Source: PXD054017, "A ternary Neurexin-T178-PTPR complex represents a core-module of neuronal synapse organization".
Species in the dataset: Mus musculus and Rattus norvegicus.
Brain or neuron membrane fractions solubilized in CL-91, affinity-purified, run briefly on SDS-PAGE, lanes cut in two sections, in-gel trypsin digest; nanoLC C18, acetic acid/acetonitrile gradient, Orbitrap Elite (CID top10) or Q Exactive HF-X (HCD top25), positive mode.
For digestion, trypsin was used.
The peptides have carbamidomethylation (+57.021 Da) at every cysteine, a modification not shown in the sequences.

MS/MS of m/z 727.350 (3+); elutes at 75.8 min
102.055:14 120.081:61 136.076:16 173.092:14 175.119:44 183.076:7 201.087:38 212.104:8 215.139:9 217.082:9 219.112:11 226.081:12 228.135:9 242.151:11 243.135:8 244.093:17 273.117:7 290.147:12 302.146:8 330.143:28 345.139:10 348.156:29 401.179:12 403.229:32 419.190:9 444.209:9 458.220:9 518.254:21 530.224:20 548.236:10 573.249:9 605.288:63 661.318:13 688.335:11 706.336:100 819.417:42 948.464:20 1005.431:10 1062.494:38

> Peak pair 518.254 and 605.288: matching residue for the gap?
The gap amounts to 87.034; the matching residue is serine (S) at residue mass 87.032.

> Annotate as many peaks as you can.
y_1 175.119, y_2 290.147, y_3 403.229, y_4 518.254, y_5 605.288, y_6 706.336, y_7 819.417, y_8 948.464, y_9 1062.494, b_2 201.087, b_3 348.156, b_4 419.190, b_5 548.236, b_6 661.318, y_2-NH3 273.117, y_6-H2O 688.335, b_2-H2O 183.076, b_3-H2O 330.143, b_4-H2O 401.179, b_5-H2O 530.224, a_1 102.055, a_2 173.092, internal LT 215.139, internal TD 217.082, internal AF 219.112, internal NE-H2O 226.081, internal IN 228.135, internal LQ 242.151, internal EL 243.135, internal NE 244.093, internal QTD 345.139, internal TDIN 444.209, internal LQTD 458.220, immonium F 120.081

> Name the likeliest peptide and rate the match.
1) EAFAELQTDINELTSDLDR (99%)